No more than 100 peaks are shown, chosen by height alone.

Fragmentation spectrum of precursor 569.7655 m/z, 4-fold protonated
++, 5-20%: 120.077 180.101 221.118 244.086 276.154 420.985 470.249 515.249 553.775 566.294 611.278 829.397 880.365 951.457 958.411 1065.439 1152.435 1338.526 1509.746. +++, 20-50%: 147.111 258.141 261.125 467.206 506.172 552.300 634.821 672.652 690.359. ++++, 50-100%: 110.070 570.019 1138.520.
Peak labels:
* 147.111 = y1
* 276.154 = y2
* 552.300 = y4
* 566.294 = y10++
* 634.821 = y11++
* 515.249 = y13+++
* 829.397 = y14++
* 951.457 = y16++
* 672.652 = y17+++
* 261.125 = b2
* 880.365 = b7
* 258.141 = y2-H2O
* 1138.520 = precursor++
* 110.070 = Imm-H
Ranking:
- IM[Oxidation]NDENFQHGGTNIHYLEK, 99%
Mods: oxidation on M2 | Mass error: +0.0 ppm | Intensity explained: 53% | Species: Escherichia coli | Precursor neutral mass: 2275.033 Da

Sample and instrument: Proteolytic enzyme: trypsin. Data were collected on TripleTOF 5600.